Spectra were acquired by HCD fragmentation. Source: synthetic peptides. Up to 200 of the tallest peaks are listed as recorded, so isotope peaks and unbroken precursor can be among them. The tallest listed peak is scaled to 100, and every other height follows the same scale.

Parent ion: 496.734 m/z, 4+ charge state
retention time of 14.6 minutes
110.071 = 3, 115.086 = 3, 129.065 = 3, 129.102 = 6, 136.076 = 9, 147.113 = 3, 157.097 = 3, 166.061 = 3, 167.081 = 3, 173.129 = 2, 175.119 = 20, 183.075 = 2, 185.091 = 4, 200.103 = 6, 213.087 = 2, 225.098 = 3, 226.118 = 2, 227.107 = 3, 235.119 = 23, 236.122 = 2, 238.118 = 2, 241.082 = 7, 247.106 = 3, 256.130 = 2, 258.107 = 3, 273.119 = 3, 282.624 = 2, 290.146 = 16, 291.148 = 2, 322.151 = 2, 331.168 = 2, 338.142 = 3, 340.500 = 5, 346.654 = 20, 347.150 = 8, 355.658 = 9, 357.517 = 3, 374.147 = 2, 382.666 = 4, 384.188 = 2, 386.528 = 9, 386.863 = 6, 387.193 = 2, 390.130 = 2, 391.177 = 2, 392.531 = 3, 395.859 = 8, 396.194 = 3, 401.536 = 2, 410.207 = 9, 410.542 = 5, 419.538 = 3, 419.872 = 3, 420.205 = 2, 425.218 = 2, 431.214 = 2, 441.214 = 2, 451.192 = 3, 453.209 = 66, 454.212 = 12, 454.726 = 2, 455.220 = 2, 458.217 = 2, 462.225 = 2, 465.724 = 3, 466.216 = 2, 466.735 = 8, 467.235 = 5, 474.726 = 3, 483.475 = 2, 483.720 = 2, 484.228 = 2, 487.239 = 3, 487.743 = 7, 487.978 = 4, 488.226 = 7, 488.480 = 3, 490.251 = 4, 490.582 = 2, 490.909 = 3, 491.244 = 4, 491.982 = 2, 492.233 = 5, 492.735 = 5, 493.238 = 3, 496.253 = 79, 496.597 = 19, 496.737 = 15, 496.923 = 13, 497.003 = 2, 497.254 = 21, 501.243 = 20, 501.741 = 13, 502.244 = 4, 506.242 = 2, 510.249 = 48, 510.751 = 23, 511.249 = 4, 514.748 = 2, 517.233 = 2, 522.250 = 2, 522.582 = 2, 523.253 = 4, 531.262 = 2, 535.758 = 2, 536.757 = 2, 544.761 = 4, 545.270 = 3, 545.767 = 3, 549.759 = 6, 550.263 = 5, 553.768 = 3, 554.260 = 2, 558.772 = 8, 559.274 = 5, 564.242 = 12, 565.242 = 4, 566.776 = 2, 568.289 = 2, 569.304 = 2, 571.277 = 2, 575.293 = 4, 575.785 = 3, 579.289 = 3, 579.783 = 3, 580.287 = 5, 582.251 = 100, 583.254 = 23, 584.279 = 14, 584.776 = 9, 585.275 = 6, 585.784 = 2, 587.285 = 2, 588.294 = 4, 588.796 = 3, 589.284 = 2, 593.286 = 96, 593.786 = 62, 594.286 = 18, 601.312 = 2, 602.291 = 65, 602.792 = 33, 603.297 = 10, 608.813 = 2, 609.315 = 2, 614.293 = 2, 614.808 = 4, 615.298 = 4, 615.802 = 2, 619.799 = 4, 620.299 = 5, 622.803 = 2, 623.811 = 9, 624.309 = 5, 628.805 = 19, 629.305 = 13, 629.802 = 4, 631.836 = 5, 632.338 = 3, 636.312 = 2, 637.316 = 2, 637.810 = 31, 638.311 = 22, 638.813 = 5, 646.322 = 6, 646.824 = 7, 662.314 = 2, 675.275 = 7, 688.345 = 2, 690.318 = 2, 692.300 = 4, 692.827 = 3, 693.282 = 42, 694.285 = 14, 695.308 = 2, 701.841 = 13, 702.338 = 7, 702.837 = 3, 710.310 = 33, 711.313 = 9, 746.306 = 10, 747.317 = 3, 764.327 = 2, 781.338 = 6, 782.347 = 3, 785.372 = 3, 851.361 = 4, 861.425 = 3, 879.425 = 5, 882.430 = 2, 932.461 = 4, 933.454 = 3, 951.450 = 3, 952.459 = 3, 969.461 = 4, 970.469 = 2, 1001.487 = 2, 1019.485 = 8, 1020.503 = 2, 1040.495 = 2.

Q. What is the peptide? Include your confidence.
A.
* PHSEKGPQASPSAQEYDR (confidence 99%)

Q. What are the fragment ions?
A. [(582.251, "y4"), (593.286, "b12-H2O++"), (453.209, "y3"), (602.291, "b12++"), (593.786, "b12-H2O++ isotope"), (510.249, "b10++"), (693.282, "y5-NH3"), (602.792, "b12++ isotope"), (710.310, "y5"), (637.810, "b13++"), (235.119, "b2"), (583.254, "y4 isotope"), (510.751, "b10++ isotope"), (638.311, "b13++ isotope"), (346.654, "y5-H2O++"), (501.243, "b10-H2O++"), (175.119, "y1"), (628.805, "b13-H2O++"), (594.286, "b12-H2O++ 2nd isotope"), (290.146, "y2"), (496.737, "parent++++"), (694.285, "y5-NH3 isotope"), (501.741, "b10-H2O++ isotope"), (701.841, "b14++"), (629.305, "b13-H2O++ isotope"), (454.212, "y3 isotope"), (564.242, "y4-H2O"), (603.297, "b12++ 2nd isotope"), (136.076, "Imm-Y"), (355.658, "y5++"), (711.313, "y5 isotope"), (347.150, "y5-NH3++"), (466.735, "b9++"), (558.772, "b11++"), (1019.485, "b10"), (702.338, "b14++ isotope"), (200.103, "internal-QA"), (781.338, "y6"), (340.500, "b10+++"), (559.274, "b11++ isotope"), (638.813, "b13++ 2nd isotope"), (467.235, "b9++ isotope"), (492.233, "parent-H2O++++"), (692.300, "y5-H2O"), (382.666, "y6-NH3++"), (511.249, "b10++ 2nd isotope"), (565.242, "y4-H2O isotope"), (629.802, "b13-H2O++ 2nd isotope"), (502.244, "b10-H2O++ 2nd isotope"), (932.461, "b9"), (185.091, "internal-SP"), (851.361, "y7-NH3"), (579.289, "b5"), (692.827, "b14-H2O++"), (225.098, "internal-HS"), (273.119, "y2-NH3"), (258.107, "internal-QE"), (157.097, "internal-SP-CO"), (702.837, "b14++ 2nd isotope"), (782.347, "y6 isotope"), (110.071, "Imm-H"), (451.192, "b4"), (167.081, "internal-SP-H2O"), (227.107, "y3++"), (861.425, "b8"), (238.118, "internal-ASP-H2O"), (236.122, "b2 isotope"), (256.130, "internal-ASP"), (764.327, "y6-NH3"), (384.188, "internal-PQAS"), (322.151, "b3"), (226.118, "internal-PQ"), (1001.487, "b10-H2O"), (636.312, "b6"), (291.148, "y2 isotope"), (391.177, "y6++"), (431.214, "b8++"), (455.220, "y3 2nd isotope"), (458.217, "b9-NH3++"), (282.624, "y4-H2O++")]

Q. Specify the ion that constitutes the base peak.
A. m/z 582.251 = y4; the last 4 residues (EYDR), charge 1+.

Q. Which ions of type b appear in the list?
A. b2, b3, b4, b5, b6, b8, b9, b10, b11, b12, b13 and b14.

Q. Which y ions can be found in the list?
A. y1, y2, y3, y4, y5 and y6.

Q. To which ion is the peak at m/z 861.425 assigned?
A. Peak m/z 861.425 -> b8: the first 8 residues (PHSEKGPQ), charge 1+.